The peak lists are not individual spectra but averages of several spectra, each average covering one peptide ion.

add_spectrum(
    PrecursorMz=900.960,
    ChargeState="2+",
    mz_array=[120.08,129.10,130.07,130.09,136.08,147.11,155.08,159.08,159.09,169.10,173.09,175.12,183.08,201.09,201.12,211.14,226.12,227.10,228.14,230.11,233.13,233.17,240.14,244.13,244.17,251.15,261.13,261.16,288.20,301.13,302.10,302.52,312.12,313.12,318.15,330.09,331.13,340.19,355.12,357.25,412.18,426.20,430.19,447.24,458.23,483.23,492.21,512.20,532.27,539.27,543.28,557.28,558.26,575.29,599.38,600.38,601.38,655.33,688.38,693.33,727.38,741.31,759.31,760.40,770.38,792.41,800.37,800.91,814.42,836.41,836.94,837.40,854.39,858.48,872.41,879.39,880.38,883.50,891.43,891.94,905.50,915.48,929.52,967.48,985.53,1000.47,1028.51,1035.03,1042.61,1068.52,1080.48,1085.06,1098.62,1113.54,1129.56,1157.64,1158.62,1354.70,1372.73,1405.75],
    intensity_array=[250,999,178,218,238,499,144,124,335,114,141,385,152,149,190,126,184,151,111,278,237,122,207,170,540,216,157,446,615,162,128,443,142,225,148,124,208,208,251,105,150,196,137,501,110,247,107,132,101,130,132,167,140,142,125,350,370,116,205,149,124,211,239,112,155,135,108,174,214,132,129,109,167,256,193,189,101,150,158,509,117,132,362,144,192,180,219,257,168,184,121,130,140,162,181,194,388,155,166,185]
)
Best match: EAEGEKDIAGLLQWNK [99%]
PTMs: none
Theoretical neutral mass: 1799.9054 Da
Cleavages seen: 11 of 15
Residues the ladder does not order: E1-A2, E3-K6
Peak identities: y1 147.11, y2 261.16, y3 447.24, y4 575.29, y5 688.38, y7 858.48, y8 929.52, y9 1042.61, y10 1157.64, y14 2+ 800.91, b2 201.09, b7 759.31, b8 872.41, b10 1000.47, b11 1113.54, b11 2+ 557.28, b13 1354.70, y1-H2O 129.10, y1-NH3 130.09, y2-NH3 244.13, y4-NH3 558.26, y13-H2O 2+ 727.38, y14-NH3 2+ 792.41, b2-H2O 183.08, b3-H2O 312.12, b7-H2O 741.31, b8-H2O 854.39, b10-NH3 2+ 492.21, a2 173.09, p-H2O 2+ 891.94, int GEKD 430.19, imm(W) 159.09

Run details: Sample: Escherichia coli. Fragmentation mode: HCD.